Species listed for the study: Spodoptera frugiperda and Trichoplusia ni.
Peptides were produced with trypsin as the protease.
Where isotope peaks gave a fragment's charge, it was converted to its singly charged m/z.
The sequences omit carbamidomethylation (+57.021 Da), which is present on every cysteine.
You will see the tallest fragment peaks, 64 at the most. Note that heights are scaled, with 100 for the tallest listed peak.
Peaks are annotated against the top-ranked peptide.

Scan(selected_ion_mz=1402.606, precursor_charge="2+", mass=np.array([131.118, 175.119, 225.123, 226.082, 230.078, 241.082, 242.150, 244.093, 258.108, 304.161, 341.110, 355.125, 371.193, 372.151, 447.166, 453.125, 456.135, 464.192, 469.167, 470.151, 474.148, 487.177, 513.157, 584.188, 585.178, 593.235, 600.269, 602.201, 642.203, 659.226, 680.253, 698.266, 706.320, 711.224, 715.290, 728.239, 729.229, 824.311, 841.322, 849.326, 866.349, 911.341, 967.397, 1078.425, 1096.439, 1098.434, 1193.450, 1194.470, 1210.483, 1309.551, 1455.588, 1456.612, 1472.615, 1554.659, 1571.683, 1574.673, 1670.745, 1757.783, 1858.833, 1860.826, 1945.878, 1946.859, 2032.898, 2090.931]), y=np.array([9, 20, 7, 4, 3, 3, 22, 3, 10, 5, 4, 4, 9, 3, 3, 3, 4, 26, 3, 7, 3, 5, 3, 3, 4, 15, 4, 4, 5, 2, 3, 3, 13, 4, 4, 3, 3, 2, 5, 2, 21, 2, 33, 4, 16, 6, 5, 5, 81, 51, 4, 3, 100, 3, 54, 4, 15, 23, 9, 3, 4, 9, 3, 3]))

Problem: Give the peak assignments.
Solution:
175.119,y1
225.123,b2-NH3
226.082,internal EN-H2O
230.078,internal ND
242.150,b2
244.093,internal EN
258.108,internal QE
304.161,y2
371.193,b3
372.151,internal QEN
447.166,y3-NH3
464.192,y3
474.148,internal ENDD
487.177,internal QEND
593.235,y4
600.269,b5
698.266,b6-NH3
706.320,y5
715.290,b6
849.326,y6-NH3
866.349,y6
967.397,y7
1078.425,y8-H2O
1096.439,y8
1193.450,y9-NH3
1210.483,y9
1309.551,y10
1455.588,y11-NH3
1472.615,y11
1554.659,y12-NH3
1571.683,y12
1670.745,y13
1757.783,y14
1858.833,y15
1945.878,y16
2032.898,y17

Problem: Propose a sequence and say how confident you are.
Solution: {"IQENDDGSSTSVVYVNETCLECER": 0.99}

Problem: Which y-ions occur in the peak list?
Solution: y1, y2, y3, y4, y5, y6, y7, y8, y9, y10, y11, y12, y13, y14, y15, y16 and y17.

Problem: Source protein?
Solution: Protein ECT2 isoform X1 (LOC118262748, A0A2H1WDB4, Spodoptera frugiperda), residues 20 to 43.

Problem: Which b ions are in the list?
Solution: b2, b3, b5 and b6.